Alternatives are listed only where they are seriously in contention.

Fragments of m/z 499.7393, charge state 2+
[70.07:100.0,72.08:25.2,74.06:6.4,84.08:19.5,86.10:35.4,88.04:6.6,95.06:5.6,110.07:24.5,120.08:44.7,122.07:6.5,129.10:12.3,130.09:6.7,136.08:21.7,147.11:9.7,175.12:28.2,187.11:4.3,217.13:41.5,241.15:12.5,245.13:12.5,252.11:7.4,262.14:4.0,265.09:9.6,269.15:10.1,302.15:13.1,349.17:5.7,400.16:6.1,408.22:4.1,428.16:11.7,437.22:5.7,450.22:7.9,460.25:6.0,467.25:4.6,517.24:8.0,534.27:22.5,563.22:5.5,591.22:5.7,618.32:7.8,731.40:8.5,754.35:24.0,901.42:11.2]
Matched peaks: 175.12 [y1] | 437.22 [y3] | 534.27 [y4] | 349.17 [y5^2] | 754.35 [y6] | 901.42 [y7] | 245.13 [b2] | 302.15 [b3] | 517.24 [y4-NH3] | 217.13 [a2] | 70.07 [imm P] | 88.04 [imm D] | 120.08 [imm F] | 136.08 [imm Y]
Shortlist:
* PFGYPFDR (confidence 99%)
Calculated monoisotopic mass: 997.4658 Da
Error: -1.7 ppm
Explained intensity: 56%
Bonds covered: 6 of 7
Cleavage: one end was not made by the enzyme

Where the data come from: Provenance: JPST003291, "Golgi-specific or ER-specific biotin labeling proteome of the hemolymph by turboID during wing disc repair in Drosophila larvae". Species: Drosophila melanogaster. The study asks which fat body-derived humoral proteins, secreted through the Golgi, support wing imaginal disc repair in Drosophila larvae. Golgi-targeted (Mgat2-V5-TurboID), ER-targeted (BirA*G3-ER) or cytosolic (V5-TurboID) biotin ligases were expressed in the fat body. Biotinylated hemolymph proteins were profiled at 0 h and 6 h after genetic wing disc ablation, or without ablation, in three biological replicates. Larval hemolymph was collected; biotinylated proteins were captured on NeutrAvidin beads, trypsin-digested and desalted on SDB tips. Peptides ran on EASY-nLC 1200 with a C18 nano column and Q Exactive in data-dependent mode, with label-free quantification. Sample conditions: material: larval hemolymph; genotype: fat body Mgat2-V5-TurboID (Golgi-targeted); treatment: wing disc ablation. The peptides come from proteins digested with trypsin. These are HCD spectra acquired on Q Exactive.